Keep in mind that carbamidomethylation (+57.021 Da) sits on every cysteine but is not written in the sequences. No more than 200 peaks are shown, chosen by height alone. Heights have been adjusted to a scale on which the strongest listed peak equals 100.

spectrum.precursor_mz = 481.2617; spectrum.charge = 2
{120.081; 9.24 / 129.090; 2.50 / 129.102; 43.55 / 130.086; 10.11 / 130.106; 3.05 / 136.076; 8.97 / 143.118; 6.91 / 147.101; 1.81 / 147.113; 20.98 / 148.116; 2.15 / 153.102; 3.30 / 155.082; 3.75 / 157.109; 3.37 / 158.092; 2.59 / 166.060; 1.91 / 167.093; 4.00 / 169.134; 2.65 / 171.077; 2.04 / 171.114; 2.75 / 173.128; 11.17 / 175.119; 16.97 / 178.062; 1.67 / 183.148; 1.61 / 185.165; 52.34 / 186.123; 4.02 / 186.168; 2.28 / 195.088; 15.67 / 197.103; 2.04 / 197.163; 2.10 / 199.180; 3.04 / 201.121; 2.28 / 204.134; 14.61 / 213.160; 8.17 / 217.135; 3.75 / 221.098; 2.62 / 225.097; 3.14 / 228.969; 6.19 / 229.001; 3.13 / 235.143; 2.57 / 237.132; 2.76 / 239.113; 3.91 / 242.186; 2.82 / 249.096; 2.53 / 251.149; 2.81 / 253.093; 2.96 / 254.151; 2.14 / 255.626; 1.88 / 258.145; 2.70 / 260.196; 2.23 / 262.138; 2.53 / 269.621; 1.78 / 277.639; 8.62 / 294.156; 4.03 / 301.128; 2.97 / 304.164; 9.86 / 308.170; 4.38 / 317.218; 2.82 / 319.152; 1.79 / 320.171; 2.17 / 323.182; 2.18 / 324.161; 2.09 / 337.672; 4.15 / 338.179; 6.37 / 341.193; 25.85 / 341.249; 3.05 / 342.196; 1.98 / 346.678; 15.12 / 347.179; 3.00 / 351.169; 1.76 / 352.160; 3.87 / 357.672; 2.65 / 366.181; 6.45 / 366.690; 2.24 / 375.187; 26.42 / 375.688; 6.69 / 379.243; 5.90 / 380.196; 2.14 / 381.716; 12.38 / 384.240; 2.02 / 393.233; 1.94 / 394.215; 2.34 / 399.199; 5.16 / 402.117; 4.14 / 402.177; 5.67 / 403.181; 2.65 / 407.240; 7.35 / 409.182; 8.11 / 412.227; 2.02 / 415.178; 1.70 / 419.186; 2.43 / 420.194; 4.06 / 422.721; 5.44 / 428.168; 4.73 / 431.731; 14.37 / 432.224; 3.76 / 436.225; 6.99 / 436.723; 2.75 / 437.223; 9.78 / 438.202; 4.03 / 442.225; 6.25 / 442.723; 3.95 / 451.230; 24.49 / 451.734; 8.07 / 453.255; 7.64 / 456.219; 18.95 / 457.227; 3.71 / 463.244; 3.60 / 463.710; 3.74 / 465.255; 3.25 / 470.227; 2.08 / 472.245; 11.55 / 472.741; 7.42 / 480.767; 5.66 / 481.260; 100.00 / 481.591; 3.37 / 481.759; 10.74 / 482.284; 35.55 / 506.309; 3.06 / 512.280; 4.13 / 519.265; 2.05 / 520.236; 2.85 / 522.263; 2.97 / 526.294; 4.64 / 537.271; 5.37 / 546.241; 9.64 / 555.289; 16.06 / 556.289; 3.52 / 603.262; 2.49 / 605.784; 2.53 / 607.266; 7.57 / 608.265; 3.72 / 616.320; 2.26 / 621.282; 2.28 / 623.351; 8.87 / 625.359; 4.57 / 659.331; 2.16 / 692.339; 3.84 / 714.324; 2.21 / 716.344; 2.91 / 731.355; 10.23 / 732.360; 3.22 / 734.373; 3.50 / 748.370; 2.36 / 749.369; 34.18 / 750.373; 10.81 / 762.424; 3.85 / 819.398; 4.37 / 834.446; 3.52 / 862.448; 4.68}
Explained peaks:
129.10 y1-H2O
130.09 y1-NH3
130.11 y1-H2O iso1
143.12 internal IG-CO
147.11 y1
148.12 y1 iso1
167.09 internal GH-CO
171.11 internal IG
185.17 a2
186.12 y2-H2O
186.17 a2 iso1
195.09 internal GH
204.13 y2
213.16 b2
225.10 internal DH-CO
242.19 a3
253.09 internal DH
294.16 internal GHV
308.17 internal IGH
323.18 y3-H2O
337.67 y6-H2O^2+
341.19 y3
342.20 y3 iso1
346.68 y6^2+
347.18 y6^2+ iso1
352.16 internal HVD
366.18 y7-H2O^2+
375.19 y7^2+
375.69 y7^2+ iso1
379.24 a4
407.24 b4
409.18 internal GHVD
422.72 y8-H2O^2+
431.73 y8^2+
456.22 y4
457.23 y4 iso1
506.31 b5
555.29 y5
556.29 y5 iso1
731.36 y7-H2O
732.36 y7-H2O iso1
749.37 y7
750.37 y7 iso1
862.45 y8
Assignment: VIGHVDHGK (prob. 65%); or VLGHVDHGK (prob. 25%)

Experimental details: Recorded for this sample: organism: Metallosphaera javensis; material: whole cells; treatment: none (host monoculture). Digested with trypsin. Instrument: Orbitrap Exploris 480 (fragmentation by HCD).